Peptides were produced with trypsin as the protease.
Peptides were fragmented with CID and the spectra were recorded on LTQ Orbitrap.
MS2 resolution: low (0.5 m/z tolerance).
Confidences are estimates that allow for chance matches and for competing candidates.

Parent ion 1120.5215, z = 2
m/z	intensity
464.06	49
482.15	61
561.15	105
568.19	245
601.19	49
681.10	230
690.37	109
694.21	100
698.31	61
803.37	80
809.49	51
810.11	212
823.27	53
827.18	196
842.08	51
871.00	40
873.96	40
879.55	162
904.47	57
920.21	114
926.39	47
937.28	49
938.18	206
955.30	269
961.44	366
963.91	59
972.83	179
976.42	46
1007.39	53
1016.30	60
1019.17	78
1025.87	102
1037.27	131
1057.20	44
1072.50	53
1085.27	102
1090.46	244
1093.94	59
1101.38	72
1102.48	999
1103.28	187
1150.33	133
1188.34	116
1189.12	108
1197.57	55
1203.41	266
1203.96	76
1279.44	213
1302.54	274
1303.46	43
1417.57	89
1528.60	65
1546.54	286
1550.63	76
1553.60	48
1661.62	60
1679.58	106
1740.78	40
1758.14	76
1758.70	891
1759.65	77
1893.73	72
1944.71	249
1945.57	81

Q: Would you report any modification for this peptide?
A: No.

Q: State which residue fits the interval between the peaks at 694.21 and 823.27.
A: With a residue mass of 129.04, glutamate (E) matches the gap of 129.06.

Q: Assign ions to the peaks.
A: 1758.70 (y16), 961.44 (y9), 1546.54 (y14), 1302.54 (y12), 1203.41 (y11), 1944.71 (y17), 1090.46 (y10), 1279.44 (b11), 938.18 (b8), 972.83 (y17^2), 1150.33 (b10), 1037.27 (b9), 920.21 (b8-18), 690.37 (y6), 1679.58 (b15), 561.15 (y5 or b5-18), 694.21 (b6), 1417.57 (y13), 1945.57 (y17 iso1), 803.37 (y7), 1019.17 (b9-18), 1759.65 (y16 iso1), 1550.63 (b14), 1893.73 (b17), 1528.60 (y14-18), 482.15 (b4), 1016.30 (y18^2), 963.91 (y17-18^2), 904.47 (y8), 1007.39 (y18-18^2), 1072.50 (y10-18), 823.27 (b7), 464.06 (b4-18), 1303.46 (y12 iso1), 1740.78 (y16-18)

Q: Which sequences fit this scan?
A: {"HASWPDEDVIEGTIETIGDR": "99%"}

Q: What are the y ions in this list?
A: y6, y7, y8, y9, y10, y11, y12, y13, y14, y16, y17 and y18.

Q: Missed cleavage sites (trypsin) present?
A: It has none.

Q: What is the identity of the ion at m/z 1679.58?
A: It is b15 at m/z 1679.58: the first 15 residues (HASWPDEDVIEGTIE), charge 1+.

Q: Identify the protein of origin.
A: Cobalamin biosynthesis (cbiF, Q9HPN2, Halobacterium salinarum), residues 228 to 247.